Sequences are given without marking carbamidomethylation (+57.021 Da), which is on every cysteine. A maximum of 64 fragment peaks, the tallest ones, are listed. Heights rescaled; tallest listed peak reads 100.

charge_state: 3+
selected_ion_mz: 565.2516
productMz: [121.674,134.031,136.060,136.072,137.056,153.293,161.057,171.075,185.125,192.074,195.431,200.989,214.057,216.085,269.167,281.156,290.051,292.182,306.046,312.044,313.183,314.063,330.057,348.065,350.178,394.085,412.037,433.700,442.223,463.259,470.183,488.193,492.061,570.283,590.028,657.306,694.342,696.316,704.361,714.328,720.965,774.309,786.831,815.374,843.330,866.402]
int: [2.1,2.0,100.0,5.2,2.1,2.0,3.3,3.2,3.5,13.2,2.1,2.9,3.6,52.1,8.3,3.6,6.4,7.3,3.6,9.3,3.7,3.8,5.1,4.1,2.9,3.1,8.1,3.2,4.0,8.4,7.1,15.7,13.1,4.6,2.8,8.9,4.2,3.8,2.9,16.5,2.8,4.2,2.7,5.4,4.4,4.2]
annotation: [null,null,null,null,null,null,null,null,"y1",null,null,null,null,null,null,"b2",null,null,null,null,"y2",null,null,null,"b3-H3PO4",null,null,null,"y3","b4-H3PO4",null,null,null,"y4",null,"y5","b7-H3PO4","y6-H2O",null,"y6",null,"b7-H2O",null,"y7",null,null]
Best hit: R[+10.0083]NS[+79.9663]LSGSSTGSQEQR[+10.0083] [0.75]; R[+10.0083]NSLS[+79.9663]GSSTGSQEQR[+10.0083] [0.15]; R[+10.0083]NSLSGS[+79.9663]STGSQEQR[+10.0083] [0.05]
Same sequence; the site is what is uncertain.
From protein: Serine/threonine-protein kinase WNK4 (WNK4, Q96J92) | Organism: Homo sapiens | Neutral mass: 1692.733 Da

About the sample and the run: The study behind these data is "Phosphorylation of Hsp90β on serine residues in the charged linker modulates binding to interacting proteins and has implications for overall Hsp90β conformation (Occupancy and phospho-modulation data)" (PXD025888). The sample is from Homo sapiens. Analysis was carried out on Orbitrap Fusion.